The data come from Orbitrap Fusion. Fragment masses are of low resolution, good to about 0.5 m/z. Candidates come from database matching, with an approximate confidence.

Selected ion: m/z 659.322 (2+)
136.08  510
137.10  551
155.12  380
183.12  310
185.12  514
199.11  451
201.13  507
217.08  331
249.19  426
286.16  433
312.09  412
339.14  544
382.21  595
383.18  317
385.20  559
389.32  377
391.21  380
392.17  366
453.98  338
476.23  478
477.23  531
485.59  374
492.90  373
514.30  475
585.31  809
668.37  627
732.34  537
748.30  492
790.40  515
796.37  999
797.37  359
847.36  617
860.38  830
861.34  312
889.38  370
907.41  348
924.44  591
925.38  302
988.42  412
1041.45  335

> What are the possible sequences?
ESLQQM(+15.99)AEVTR(+10.01) 99%

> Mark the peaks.
  185.12 y1 +R(+10.01)
  286.16 y2 +T
  385.20 y3 +V
  514.30 y4 +E
  585.31 y5 +A
  732.34 y6 +M(+15.99)
  860.38 y7 +Q
  988.42 y8 +Q
  217.08 b2 +ES
  861.34 y7+i

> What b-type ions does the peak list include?
b2.

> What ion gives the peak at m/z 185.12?
m/z 185.12 = y1; the last residue (R), charge 1+.

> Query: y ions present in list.
y1, y2, y3, y4, y5, y6, y7 and y8.

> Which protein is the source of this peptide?
Glucosidase 2 subunit beta (PRKCSH, P14314), residues 125 to 135.